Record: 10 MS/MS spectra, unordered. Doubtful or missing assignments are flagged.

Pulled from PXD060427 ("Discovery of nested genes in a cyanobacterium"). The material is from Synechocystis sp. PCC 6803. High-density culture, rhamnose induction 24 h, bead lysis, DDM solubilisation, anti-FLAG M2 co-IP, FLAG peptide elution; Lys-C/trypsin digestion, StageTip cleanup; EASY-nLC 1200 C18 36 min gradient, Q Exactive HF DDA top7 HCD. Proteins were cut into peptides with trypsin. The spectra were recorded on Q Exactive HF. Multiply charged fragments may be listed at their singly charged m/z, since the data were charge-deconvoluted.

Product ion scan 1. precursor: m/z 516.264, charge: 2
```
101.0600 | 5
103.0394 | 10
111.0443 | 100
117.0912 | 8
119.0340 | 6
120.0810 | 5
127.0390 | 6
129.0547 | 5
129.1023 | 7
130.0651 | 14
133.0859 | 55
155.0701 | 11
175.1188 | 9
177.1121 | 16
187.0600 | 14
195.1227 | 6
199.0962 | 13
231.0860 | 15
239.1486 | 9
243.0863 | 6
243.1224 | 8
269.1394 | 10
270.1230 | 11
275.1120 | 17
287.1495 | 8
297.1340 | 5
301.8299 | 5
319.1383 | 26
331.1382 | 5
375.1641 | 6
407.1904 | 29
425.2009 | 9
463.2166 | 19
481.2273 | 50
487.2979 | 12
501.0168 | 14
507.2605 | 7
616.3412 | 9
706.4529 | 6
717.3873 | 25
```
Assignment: QWTEQLAR
Assignment confidence: 90%
Labelled peaks: 175.1188 -> y1; 487.2979 -> y4; 616.3412 -> y5; 717.3873 -> y6; 297.1340 -> b2-H2O; 287.1495 -> a2; 507.2605 -> parent-H2O(2+)

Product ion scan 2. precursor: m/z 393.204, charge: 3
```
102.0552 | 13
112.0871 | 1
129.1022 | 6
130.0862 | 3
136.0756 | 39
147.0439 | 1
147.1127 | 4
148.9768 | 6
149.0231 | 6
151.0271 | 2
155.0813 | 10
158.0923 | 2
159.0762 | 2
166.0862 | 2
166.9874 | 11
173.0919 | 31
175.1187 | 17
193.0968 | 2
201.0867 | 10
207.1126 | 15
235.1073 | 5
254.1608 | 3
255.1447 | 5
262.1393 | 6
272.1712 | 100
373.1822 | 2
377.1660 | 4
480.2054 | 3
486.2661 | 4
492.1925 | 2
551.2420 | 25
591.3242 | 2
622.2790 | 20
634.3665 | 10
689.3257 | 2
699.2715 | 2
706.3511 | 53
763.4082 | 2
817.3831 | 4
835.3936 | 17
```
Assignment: AEGYLTRDPR
Assignment confidence: 90%
Labelled peaks: 175.1187 -> y1; 272.1712 -> y2; 201.0867 -> b2; 158.0923 -> y1-NH3; 254.1608 -> y2-H2O; 255.1447 -> y2-NH3; 173.0919 -> a2; 373.1822 -> int(TRD); 486.2661 -> int(LTRD); 102.0552 -> immonium E; 112.0871 -> immonium R-NH3; 136.0756 -> immonium Y

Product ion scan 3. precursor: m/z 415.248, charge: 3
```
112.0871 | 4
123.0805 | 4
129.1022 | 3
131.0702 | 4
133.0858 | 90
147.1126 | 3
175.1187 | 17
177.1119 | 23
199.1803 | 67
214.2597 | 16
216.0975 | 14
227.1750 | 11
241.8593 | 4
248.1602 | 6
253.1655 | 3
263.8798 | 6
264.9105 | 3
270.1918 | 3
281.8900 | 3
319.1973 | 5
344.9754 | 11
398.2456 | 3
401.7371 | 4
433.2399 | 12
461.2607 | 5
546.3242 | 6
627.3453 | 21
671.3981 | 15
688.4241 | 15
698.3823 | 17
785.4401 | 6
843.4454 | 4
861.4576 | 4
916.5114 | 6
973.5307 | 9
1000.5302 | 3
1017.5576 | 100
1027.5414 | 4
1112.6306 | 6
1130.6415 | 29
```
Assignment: LITNNPIFRR
Assignment confidence: 99%
Labelled peaks: 175.1187 -> y1; 688.4241 -> y5; 401.7371 -> y6(2+); 916.5114 -> y7; 1017.5576 -> y8; 1130.6415 -> y9; 227.1750 -> b2; 461.2607 -> y3-NH3; 671.3981 -> y5-NH3; 785.4401 -> y6-NH3; 1000.5302 -> y8-NH3; 1112.6306 -> y9-H2O; 199.1803 -> a2; 216.0975 -> int(TN); 112.0871 -> immonium R-NH3

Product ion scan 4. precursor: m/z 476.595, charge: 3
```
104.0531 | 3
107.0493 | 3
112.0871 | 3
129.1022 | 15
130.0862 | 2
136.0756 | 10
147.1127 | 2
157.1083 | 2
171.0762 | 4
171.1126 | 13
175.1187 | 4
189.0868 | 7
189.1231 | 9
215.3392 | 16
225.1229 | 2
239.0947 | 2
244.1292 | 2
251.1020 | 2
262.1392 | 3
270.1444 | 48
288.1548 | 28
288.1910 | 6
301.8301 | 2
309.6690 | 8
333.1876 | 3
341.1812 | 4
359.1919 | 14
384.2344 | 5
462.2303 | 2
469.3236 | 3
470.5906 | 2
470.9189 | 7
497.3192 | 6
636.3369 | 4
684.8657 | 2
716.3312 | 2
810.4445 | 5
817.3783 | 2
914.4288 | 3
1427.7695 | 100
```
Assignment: RVQLPTDRETGR
Assignment confidence: 90%
Labelled peaks: 175.1187 -> y1; 333.1876 -> y3; 462.2303 -> y4; 309.6690 -> y5(2+); 636.3369 -> y11(2+); 384.2344 -> b3; 497.3192 -> b4; 810.4445 -> b7; 157.1083 -> y1-H2O; 716.3312 -> y6-NH3; 817.3783 -> y7-NH3; 914.4288 -> y8-NH3; 469.3236 -> a4; 470.5906 -> parent-H2O(3+); 470.9189 -> parent-NH3(3+); 1427.7695 -> parent; 112.0871 -> immonium R-NH3

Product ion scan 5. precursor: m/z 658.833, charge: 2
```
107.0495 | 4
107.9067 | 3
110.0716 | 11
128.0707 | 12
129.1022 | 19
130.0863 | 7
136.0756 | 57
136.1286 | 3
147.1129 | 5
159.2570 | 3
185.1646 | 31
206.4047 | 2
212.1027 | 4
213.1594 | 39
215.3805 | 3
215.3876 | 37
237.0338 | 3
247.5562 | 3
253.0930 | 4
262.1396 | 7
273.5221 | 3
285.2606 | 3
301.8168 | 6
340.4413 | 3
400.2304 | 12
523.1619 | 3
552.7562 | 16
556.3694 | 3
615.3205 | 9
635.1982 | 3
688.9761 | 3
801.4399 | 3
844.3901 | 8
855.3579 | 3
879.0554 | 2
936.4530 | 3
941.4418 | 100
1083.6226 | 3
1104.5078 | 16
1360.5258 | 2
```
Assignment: VLYPNDNTPAGR
Assignment confidence: 90%
Labelled peaks: 400.2304 -> y4; 615.3205 -> y6; 844.3901 -> y8; 941.4418 -> y9; 1104.5078 -> y10; 552.7562 -> y10(2+); 213.1594 -> b2; 185.1646 -> a2; 212.1027 -> int(PN); 136.0756 -> immonium Y

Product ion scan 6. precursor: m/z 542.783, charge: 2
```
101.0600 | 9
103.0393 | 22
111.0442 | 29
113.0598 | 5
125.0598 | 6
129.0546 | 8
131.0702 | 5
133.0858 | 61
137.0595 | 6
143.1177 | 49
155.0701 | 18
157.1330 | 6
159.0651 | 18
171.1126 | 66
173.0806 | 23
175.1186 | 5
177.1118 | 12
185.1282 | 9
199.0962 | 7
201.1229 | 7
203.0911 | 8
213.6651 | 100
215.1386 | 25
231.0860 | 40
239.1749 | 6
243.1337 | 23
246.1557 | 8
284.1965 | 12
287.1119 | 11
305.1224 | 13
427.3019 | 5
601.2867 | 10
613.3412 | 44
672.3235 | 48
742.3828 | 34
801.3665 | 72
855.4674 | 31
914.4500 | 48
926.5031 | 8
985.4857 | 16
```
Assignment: VALVDSSHEK
Assignment confidence: 80%
Next best: something unlisted (20%)
Labelled peaks: 801.3665 -> y7; 914.4500 -> y8; 985.4857 -> y9; 171.1126 -> b2; 284.1965 -> b3; 143.1177 -> a2

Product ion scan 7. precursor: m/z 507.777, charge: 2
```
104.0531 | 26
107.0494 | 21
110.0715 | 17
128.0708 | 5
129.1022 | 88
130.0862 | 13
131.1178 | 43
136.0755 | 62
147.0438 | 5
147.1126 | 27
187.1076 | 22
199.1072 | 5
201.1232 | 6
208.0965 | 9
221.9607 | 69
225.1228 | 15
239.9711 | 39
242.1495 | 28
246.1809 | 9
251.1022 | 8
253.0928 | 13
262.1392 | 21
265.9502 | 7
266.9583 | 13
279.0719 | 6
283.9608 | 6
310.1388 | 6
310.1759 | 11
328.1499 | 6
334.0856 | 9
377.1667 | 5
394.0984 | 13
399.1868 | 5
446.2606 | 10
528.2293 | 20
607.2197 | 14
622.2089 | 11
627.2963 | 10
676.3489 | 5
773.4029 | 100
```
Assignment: IQPTEAEVK
Assignment confidence: 99%
Labelled peaks: 147.1126 -> y1; 246.1809 -> y2; 446.2606 -> y4; 676.3489 -> y6; 773.4029 -> y7; 242.1495 -> b2; 129.1022 -> y1-H2O; 130.0862 -> y1-NH3; 225.1228 -> b2-NH3; 310.1388 -> int(PTE-H2O); 328.1499 -> int(PTE); 399.1868 -> int(PTEA); 528.2293 -> int(PTEAE); 627.2963 -> int(PTEAEV)

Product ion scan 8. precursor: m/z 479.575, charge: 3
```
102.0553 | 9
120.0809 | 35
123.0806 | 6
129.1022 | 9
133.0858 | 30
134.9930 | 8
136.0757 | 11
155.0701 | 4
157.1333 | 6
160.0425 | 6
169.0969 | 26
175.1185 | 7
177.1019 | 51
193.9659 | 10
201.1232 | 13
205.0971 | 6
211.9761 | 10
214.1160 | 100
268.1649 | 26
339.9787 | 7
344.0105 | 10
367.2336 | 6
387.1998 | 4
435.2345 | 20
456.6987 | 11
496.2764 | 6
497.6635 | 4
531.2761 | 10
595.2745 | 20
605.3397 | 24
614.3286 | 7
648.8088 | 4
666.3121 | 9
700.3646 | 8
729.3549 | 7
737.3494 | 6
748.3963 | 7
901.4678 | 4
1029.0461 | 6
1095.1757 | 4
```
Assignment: GFPAVVEAADSM(+15.99)VK
Assignment confidence: 90%
Labelled peaks: 595.2745 -> y5; 666.3121 -> y6; 737.3494 -> y7; 205.0971 -> b2; 700.3646 -> b7; 129.1022 -> y1-H2O; 531.2761 -> y5-CH4SO; 901.4678 -> y9-CH4SO; 177.1019 -> a2; 268.1649 -> int(PAV); 367.2336 -> int(PAVV); 496.2764 -> int(PAVVE); 102.0553 -> immonium E; 120.0809 -> immonium F

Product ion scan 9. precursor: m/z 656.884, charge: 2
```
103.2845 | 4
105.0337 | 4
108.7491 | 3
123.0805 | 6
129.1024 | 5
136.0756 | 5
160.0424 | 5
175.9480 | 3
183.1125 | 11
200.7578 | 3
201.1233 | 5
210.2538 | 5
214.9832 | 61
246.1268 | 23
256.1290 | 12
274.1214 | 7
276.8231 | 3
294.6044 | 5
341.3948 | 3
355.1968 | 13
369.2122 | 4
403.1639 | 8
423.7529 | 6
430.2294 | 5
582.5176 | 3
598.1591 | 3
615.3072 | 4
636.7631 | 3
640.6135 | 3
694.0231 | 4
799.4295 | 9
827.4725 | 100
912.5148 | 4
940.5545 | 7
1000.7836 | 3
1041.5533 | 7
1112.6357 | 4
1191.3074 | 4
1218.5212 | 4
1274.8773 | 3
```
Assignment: VTATLPITNINR
Assignment confidence: 90%
Labelled peaks: 827.4725 -> y7; 940.5545 -> y8; 1112.6357 -> y10; 201.1233 -> b2; 183.1125 -> b2-H2O; 355.1968 -> b4-H2O

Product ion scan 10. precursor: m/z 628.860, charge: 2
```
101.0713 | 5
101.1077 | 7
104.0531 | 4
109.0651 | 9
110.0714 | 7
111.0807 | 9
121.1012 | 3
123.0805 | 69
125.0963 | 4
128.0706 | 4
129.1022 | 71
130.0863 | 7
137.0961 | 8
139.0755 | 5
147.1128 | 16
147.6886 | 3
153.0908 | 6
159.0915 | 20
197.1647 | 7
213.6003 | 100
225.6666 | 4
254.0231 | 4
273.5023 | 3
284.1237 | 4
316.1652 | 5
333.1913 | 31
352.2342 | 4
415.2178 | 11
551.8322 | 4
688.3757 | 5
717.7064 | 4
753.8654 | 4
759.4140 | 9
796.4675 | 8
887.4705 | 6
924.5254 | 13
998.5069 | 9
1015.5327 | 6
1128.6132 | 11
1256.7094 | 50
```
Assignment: KLQQANLQWK
Assignment confidence: 99%
Labelled peaks: 147.1128 -> y1; 333.1913 -> y2; 688.3757 -> y5; 759.4140 -> y6; 887.4705 -> y7; 1015.5327 -> y8; 1128.6132 -> y9; 796.4675 -> b7; 924.5254 -> b8; 129.1022 -> y1-H2O; 130.0863 -> y1-NH3; 316.1652 -> y2-NH3; 998.5069 -> y8-NH3; 352.2342 -> b3-H2O; 101.1077 -> a1; 1256.7094 -> parent; 101.0713 -> immonium Q; 159.0915 -> immonium W